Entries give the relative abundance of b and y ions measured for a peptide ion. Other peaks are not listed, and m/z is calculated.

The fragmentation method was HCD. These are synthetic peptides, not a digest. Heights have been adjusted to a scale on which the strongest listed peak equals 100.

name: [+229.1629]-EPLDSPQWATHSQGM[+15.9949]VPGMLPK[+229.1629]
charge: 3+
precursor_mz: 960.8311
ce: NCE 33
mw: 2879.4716
m/z	RelativeIntensity	annotation
359.213	47.5	b1
376.276	30.0	y1
436.267	2.5	y6^2+
473.328	100.0	y2
569.350	2.5	b3
586.413	15.0	y3
684.377	42.5	b4
746.375	12.5	b11^2+
763.905	7.5	y12^2+
771.409	17.5	b5
774.474	7.5	y5
789.891	17.5	b12^2+
814.429	5.0	y13^2+
853.920	12.5	b13^2+
871.527	92.5	y6
882.431	25.0	b14^2+
942.987	2.5	y15^2+
955.949	27.5	b15^2+
970.596	7.5	y7
996.520	25.0	b7
1005.483	17.5	b16^2+
1174.653	5.0	y9
1182.599	10.0	b8
1253.636	10.0	b9
1354.684	10.0	b10

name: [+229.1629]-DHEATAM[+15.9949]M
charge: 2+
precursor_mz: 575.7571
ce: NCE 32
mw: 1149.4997
m/z	RelativeIntensity	annotation
150.058	9.3	y1
297.094	81.4	y2
341.672	62.8	b4^2+
345.197	16.3	b1
368.131	16.3	y3
392.195	100.0	b5^2+
427.714	93.0	b6^2+
469.179	4.7	y4
482.256	39.5	b2
501.232	67.4	b7^2+
611.299	69.8	b3
682.336	90.7	b4
783.383	90.7	b5
854.421	95.4	b6
1001.456	9.3	b7

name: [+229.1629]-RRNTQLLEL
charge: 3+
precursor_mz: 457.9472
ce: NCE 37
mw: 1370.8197
m/z	RelativeIntensity	annotation
132.102	49.0	y1
261.145	2.0	y2
271.690	3.0	b2^2+
328.711	4.0	b3^2+
379.235	13.0	b4^2+
386.271	2.0	b1
443.264	100.0	b5^2+
499.806	95.0	b6^2+
556.349	41.0	b7^2+
620.870	27.0	b8^2+
885.522	2.0	b5
998.606	2.0	b6

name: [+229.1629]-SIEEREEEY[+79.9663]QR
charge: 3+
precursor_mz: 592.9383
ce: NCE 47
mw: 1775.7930
m/z	RelativeIntensity	annotation
175.119	100.0	y1
303.178	15.0	y2
317.202	85.0	b1
422.740	13.0	b5^2+
430.286	56.0	b2
487.261	5.0	b6^2+
545.222	6.0	y7^2+
546.207	20.0	y3
551.783	14.0	b7^2+
559.329	54.0	b3
609.743	3.0	y8^2+
616.304	15.0	b8^2+
675.250	14.0	y4
688.371	14.0	b4
801.848	2.0	b10^2+
804.292	4.0	y5
933.335	4.0	y6

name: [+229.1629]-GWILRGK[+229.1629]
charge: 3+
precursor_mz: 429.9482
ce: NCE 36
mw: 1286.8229
m/z	RelativeIntensity	annotation
287.192	25.0	b1
295.203	5.0	y3^2+
351.745	5.0	y4^2+
376.276	31.0	y1
408.287	5.0	y5^2+
428.274	19.0	b5^2+
433.297	96.0	y2
456.784	2.0	b6^2+
473.271	100.0	b2
501.327	10.0	y6^2+
586.355	78.0	b3
699.439	19.0	b4

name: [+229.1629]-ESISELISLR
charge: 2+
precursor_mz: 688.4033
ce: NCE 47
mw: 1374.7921
m/z	RelativeIntensity	annotation
175.119	98.0	y1
288.203	13.0	y2
359.213	43.0	b1
375.235	14.0	y3
446.245	46.0	b2
488.319	9.0	y4
559.329	29.0	b3
601.403	24.0	y5
646.361	33.0	b4
775.404	100.0	b5
817.478	9.0	y7
888.488	31.0	b6
930.562	4.0	y8
1001.572	3.0	b7
1017.594	13.0	y9
1088.604	2.0	b8
1201.688	4.0	b9

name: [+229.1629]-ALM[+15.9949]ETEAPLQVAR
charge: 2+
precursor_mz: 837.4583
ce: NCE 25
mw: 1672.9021
m/z	RelativeIntensity	annotation
175.119	58.0	y1
246.156	12.0	y2
301.207	100.0	b1
345.224	10.0	y3
414.291	69.0	b2
473.283	7.0	y4
561.327	25.0	b3
586.367	2.0	y5
683.420	44.0	y6
687.358	6.0	y12^2+
690.369	27.0	b4
754.457	75.0	y7
791.417	11.0	b5
883.500	19.0	y8
920.460	37.0	b6
984.547	31.0	y9
991.497	44.0	b7
1113.590	18.0	y10
1201.634	7.0	b9
1260.625	16.0	y11
1329.692	8.0	b10
1373.709	20.0	y12

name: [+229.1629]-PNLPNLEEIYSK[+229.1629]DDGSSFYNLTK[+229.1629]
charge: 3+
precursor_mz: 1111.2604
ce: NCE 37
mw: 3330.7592
m/z	RelativeIntensity	annotation
376.276	63.9	y1
441.266	88.9	b2
477.323	47.2	y2
554.350	100.0	b3
590.407	25.0	y3
704.450	27.8	y4
765.446	22.2	b5
867.514	19.4	y5
878.530	8.3	b6
916.993	8.3	y12^2+
929.030	5.6	b12^2+
960.509	16.7	y13^2+
986.543	30.6	b13^2+
1007.572	13.9	b7
1014.582	11.1	y6
1042.041	13.9	y14^2+
1044.057	41.7	b14^2+
1072.567	2.8	b15^2+
1098.583	8.3	y15^2+
1101.614	13.9	y7
1136.615	16.7	b8
1159.599	5.6	b17^2+
1163.104	5.6	y16^2+
1227.626	8.3	y17^2+
1233.134	5.6	b18^2+
1245.668	30.6	y9
1360.695	11.1	y10
1371.687	8.3	b20^2+
1389.716	30.6	y20^2+

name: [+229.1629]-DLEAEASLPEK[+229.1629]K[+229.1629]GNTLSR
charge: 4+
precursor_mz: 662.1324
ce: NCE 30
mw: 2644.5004
m/z	RelativeIntensity	annotation
175.119	33.3	y1
454.626	33.3	y8^3+
529.991	100.0	y10^3+
587.324	33.3	b3
620.375	66.7	y13^3+
658.361	33.3	b4
794.483	100.0	y10^2+

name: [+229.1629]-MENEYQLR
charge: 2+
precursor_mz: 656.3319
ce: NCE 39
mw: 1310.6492
m/z	RelativeIntensity	annotation
175.119	100.0	y1
288.203	11.0	y2
361.211	25.0	b1
416.262	7.0	y3
490.253	28.0	b2
579.325	37.0	y4
604.296	34.0	b3
708.367	7.0	y5
733.339	99.0	b4
822.410	19.0	y6
896.402	37.0	b5
951.453	15.0	y7
1024.461	26.0	b6

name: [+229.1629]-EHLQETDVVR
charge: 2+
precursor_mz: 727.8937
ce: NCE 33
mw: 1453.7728
m/z	RelativeIntensity	annotation
175.119	72.0	y1
274.187	8.0	y2
359.213	57.0	b1
373.256	100.0	y3
433.732	9.0	b5^2+
484.256	6.0	b6^2+
488.283	5.0	y4
496.272	45.0	b2
541.769	74.0	b7^2+
548.791	14.0	y9^2+
589.330	23.0	y5
591.304	16.0	b8^2+
609.356	26.0	b3
640.838	4.0	b9^2+
718.373	11.0	y6
737.414	19.0	b4
846.432	22.0	y7
866.457	15.0	b5
959.516	20.0	y8
967.505	4.0	b6
1082.532	40.0	b7
1096.575	28.0	y9
1181.600	9.0	b8
1280.668	8.0	b9